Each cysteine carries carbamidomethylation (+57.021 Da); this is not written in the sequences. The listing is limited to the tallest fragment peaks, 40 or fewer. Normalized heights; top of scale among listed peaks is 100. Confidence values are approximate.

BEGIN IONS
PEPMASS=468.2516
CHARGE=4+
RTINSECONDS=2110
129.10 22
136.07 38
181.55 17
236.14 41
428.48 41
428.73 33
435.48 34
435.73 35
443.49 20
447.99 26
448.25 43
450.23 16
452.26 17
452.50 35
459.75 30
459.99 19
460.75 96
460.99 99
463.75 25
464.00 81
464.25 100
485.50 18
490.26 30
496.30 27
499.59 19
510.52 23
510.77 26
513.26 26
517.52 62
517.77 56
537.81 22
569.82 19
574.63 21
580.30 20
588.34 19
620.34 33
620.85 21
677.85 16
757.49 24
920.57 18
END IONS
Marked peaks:
y6	757.49
y7 +Y	920.57
y8 2+ +A	496.30
y9 2+ +M[Oxidation]	569.82
y10 2+ +T	620.34
y11 2+ +D	677.85
b2 2+ +KK	129.10
b14 3+	580.30
parent-CH4SO 4+	452.26
parent-H2O 4+	463.75
parent-NH3 4+	464.00
imm Y	136.07
parent-CH4SO 4+ isotope	452.50
parent-NH3 4+ isotope	464.25
Candidate: KKCVDTM[Oxidation]AYEKRVLI, near certain
Mods: oxidation on M7
Chemical formula: C81H140N22O24S2
Precursor mass error: -4.2 ppm
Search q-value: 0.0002
Protein match: Secretoglobin family 1D member 1 (SCGB1D1, O95968)
Protein positions: 63-77
Neutral mass: 1868.977 Da
Residues the ladder does not order: C3-V4, E10-L14

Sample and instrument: The specimen is from Homo sapiens. Recorded for this sample: material: tear fluid; extract: endogenous peptides (10 kDa filtrate). These peptides were analyzed without prior protease digestion. The instrument in this experiment was Orbitrap Eclipse; ions were fragmented by HCD.